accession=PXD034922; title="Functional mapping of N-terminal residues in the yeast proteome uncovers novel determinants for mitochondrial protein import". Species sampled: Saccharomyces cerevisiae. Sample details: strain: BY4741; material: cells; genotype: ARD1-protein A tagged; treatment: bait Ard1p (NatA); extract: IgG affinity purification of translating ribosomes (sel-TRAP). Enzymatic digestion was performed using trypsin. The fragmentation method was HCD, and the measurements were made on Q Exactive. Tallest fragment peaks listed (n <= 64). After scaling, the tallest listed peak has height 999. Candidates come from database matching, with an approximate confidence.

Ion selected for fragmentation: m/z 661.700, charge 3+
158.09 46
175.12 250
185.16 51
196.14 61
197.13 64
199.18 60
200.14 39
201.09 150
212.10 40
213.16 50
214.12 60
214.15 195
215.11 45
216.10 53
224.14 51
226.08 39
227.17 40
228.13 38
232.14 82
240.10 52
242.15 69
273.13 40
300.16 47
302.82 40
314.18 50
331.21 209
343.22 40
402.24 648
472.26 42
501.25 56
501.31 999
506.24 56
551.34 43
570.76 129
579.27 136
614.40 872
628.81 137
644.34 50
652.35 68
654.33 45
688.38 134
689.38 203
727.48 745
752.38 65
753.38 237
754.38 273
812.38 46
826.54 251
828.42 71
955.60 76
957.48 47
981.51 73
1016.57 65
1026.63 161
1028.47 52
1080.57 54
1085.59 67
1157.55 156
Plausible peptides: {"TNKQENLEAEVLLVAVGR": "99%"}
Mods: none
Formula: C85H147N25O29
Calculated mass: 1982.0797 Da
Intensity explained: 70%
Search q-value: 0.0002
Measured neutral mass: 1982.078 Da
Order not fixed by the main ion series: T1-N2, K3-L7
Assigned peaks:
* 175.12 = y1
* 232.14 = y2
* 331.21 = y3
* 402.24 = y4
* 501.31 = y5
* 614.40 = y6
* 727.48 = y7
* 826.54 = y8
* 955.60 = y9
* 1026.63 = y10
* 216.10 = b2
* 828.42 = b7
* 1157.55 = b10
* 579.27 = b10 2+
* 628.81 = b11 2+
* 158.09 = y1-NH3
* 215.11 = y2-NH3
* 314.18 = y3-NH3
* 506.24 = b9-NH3 2+
* 570.76 = b10-NH3 2+
* 185.16 = int(VL-CO)
* 199.18 = int(LL-CO)
* 200.14 = int(NL-CO)
* 201.09 = int(EA)
* 213.16 = int(VL)
* 227.17 = int(LL)
* 228.13 = int(NL)
* 300.16 = int(AEV)